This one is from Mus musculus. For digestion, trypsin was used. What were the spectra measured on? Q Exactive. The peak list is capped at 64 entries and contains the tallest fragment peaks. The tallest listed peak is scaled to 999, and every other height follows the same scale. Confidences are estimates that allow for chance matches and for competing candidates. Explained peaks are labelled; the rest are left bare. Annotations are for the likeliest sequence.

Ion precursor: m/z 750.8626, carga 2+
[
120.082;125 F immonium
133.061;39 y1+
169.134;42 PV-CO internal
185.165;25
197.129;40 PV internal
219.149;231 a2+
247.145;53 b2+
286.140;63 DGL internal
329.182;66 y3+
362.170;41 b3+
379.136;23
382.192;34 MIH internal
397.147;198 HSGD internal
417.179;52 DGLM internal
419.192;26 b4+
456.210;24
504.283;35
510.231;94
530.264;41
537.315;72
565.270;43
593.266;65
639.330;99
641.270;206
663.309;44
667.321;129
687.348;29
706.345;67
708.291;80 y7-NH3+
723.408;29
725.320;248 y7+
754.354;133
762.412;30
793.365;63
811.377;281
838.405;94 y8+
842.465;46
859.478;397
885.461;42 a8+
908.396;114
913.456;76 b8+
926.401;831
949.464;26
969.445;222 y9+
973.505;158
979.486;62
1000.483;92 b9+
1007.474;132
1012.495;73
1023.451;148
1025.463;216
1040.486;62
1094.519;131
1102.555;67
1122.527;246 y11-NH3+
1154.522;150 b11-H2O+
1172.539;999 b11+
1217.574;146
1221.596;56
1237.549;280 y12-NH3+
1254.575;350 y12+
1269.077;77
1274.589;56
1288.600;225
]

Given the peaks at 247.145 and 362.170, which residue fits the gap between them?
The two peaks differ by 115.025; this matches aspartate (D), residue mass 115.027.

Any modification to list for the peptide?
None to report.

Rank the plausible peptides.
FVDGLMIHSGDPVN 0.99

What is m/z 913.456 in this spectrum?
That's b8+ at m/z 913.456, in other words the first 8 residues (FVDGLMIH), charge 1+.